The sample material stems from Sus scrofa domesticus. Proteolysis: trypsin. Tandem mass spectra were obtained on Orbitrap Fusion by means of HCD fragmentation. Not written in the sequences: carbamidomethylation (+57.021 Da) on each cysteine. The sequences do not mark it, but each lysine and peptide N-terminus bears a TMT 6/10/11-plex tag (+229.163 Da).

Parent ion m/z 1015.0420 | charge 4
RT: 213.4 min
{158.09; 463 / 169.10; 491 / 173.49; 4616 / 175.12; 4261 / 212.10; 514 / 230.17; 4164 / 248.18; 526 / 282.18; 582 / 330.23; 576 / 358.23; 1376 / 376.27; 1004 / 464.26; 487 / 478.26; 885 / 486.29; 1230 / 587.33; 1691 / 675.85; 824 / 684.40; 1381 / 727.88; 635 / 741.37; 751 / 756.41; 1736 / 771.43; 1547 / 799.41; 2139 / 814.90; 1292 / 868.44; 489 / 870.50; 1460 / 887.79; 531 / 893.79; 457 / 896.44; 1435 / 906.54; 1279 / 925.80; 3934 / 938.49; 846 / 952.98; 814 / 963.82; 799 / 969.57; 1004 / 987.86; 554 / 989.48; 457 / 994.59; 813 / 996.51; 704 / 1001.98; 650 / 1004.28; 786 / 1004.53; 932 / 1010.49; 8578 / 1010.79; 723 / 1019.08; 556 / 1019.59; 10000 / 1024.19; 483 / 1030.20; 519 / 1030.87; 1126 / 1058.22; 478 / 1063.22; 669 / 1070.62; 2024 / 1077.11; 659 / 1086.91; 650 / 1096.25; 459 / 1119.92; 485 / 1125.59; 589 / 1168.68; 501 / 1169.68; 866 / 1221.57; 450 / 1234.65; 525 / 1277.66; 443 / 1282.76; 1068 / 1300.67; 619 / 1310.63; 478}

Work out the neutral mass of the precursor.
4056.139 Da; that is (m/z − 1.00728) times 4.

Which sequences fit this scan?
QQTPDRPSPNMFYIDPEKGDIVTVVSPALLDR
Estimated confidence: almost certain

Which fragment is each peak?
| m/z | ion |
|---|---|
| 175.12 | y1 |
| 684.40 | y6 |
| 771.43 | y7 |
| 870.50 | y8 |
| 969.57 | y9 |
| 1070.62 | y10 |
| 1169.68 | y11 |
| 1282.76 | y12 |
| 906.54 | y15++ |
| 1019.59 | y17++ |
| 1077.11 | y18++ |
| 1086.91 | y27+++ |
| 358.23 | b1 |
| 486.29 | b2 |
| 587.33 | b3 |
| 799.41 | b5 |
| 478.26 | b6++ |
| 675.85 | b10++ |
| 741.37 | b11++ |
| 814.90 | b12++ |
| 896.44 | b13++ |
| 952.98 | b14++ |
| 1010.49 | b15++ |
| 868.44 | b18+++ |
| 925.80 | b20+++ |
| 996.51 | b22+++ |
| 1030.20 | b23+++ |
| 1063.22 | b24+++ |
| 1096.25 | b25+++ |
| 158.09 | y1-NH3 |
| 938.49 | b6-NH3 |
| 1001.98 | b15-NH3++ |
| 330.23 | a1 |
| 1010.79 | precursor-NH3++++ |
| 169.10 | internal PA |
| 212.10 | internal PN |
| 282.18 | internal PAL |
| 756.41 | internal PEKGD |
| 230.17 | tag ion |

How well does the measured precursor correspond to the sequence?
Compared with the calculated m/z (1015.0422), the error amounts to -0.2 ppm.

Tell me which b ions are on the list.
b1, b2, b3, b5, b6, b10, b11, b12, b13, b14, b15, b18, b20, b22, b23, b24 and b25.